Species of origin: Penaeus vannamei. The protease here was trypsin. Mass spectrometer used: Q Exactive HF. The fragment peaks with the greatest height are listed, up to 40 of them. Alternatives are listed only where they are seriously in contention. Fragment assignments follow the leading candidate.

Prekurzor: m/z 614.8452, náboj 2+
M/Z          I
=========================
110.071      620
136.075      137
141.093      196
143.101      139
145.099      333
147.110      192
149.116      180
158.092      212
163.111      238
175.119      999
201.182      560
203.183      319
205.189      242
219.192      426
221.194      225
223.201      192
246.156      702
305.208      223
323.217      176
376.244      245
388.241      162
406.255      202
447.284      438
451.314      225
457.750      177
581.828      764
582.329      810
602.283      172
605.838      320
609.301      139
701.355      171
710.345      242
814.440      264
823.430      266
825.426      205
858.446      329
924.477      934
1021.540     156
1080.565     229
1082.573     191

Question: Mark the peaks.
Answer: 158.09 (y1-17); 175.12 (y1); 246.16 (y2); 605.84 (precursor-18^2); 609.30 (y5); 710.35 (y6); 823.43 (y7)

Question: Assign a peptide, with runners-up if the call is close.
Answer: [iTRAQ8plex]-TLTFSEAR
Probability: 0.99

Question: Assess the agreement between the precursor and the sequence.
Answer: Theoretical m/z = 614.8456, thus error = -0.6 ppm.

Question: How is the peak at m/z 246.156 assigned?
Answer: Ion y2 is the peak at m/z 246.156: the last 2 residues (AR), charge 1+.